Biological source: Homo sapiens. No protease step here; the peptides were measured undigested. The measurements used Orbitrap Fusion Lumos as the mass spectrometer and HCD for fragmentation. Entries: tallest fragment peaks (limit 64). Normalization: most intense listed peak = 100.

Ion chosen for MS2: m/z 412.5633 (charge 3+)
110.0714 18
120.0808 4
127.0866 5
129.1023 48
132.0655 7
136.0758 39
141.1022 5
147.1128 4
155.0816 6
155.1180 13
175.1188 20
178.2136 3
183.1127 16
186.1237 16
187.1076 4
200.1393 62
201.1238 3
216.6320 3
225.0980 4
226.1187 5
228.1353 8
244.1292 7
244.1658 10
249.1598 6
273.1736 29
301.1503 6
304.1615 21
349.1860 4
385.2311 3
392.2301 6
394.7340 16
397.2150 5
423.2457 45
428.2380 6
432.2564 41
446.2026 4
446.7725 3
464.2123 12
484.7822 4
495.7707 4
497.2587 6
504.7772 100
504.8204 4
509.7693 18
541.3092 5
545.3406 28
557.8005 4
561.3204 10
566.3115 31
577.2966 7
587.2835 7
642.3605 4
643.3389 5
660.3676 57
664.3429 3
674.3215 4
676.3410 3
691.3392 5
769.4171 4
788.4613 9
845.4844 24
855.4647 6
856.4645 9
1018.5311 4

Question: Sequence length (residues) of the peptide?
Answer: Length: 10 residues.

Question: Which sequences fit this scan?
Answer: NLYGKDIKER (0.99)

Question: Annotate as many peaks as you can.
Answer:
* 136.0758 = Imm-Y
* 175.1188 = y1
* 186.1237 = GK internal
* 200.1393 = a2
* 216.6320 = y3^2+
* 228.1353 = b2
* 244.1292 = KD internal
* 273.1736 = y4^2+
* 301.1503 = GKD internal
* 304.1615 = y2
* 349.1860 = YGK internal
* 394.7340 = y6^2+
* 423.2457 = y7^2+
* 432.2564 = y3
* 464.2123 = YGKD internal
* 495.7707 = y8-H2O^2+
* 504.7772 = y8^2+
* 545.3406 = y4
* 561.3204 = y9^2+
* 642.3605 = y5-H2O
* 643.3389 = y5-NH3
* 660.3676 = y5
* 691.3392 = b6
* 788.4613 = y6
* 845.4844 = y7